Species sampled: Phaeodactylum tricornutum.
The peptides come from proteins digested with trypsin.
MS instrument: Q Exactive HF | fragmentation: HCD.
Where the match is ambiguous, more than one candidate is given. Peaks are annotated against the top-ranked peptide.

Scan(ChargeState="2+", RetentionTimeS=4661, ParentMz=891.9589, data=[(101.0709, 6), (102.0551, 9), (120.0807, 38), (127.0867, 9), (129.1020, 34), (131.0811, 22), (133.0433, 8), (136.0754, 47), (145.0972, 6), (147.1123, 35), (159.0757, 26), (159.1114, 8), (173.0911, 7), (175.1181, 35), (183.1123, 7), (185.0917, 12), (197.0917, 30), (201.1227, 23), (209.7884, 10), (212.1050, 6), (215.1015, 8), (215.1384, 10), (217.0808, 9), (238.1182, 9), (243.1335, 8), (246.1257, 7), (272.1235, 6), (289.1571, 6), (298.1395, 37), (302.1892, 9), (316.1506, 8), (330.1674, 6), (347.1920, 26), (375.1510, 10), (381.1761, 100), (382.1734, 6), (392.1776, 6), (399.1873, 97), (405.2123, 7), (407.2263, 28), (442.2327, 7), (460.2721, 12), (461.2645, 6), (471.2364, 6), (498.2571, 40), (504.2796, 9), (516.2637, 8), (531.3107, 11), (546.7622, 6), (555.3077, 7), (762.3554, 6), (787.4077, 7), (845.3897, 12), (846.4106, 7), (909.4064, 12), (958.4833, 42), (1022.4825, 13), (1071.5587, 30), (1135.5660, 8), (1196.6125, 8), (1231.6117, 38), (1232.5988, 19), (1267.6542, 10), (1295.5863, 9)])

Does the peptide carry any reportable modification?
Yes. The peptide carries the following: acetylation on the N-terminus.

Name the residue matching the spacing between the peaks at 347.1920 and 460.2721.
A gap of 113.0801 fits leucine or isoleucine (L/I), residue mass 113.0841.

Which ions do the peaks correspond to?
101.0709 = immonium Q; 102.0551 = immonium E; 129.1020 = y1-H2O; 136.0754 = immonium Y; 147.1123 = y1; 197.0917 = b2-H2O; 215.1015 = b2; 298.1395 = b3-H2O; 316.1506 = b3; 330.1674 = y3-NH3; 347.1920 = y3; 399.1873 = b4-H2O; 405.2123 = int(QYL); 460.2721 = y4; 498.2571 = b5-H2O; 516.2637 = b5; 531.3107 = y5; 1196.6125 = y11; 1267.6542 = y12

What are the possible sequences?
(ac)-TATTVASSSQYLALAEK
Conf.: almost certain, 99%

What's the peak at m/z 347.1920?
It is y3 at m/z 347.1920: the last 3 residues (AEK), charge 1+.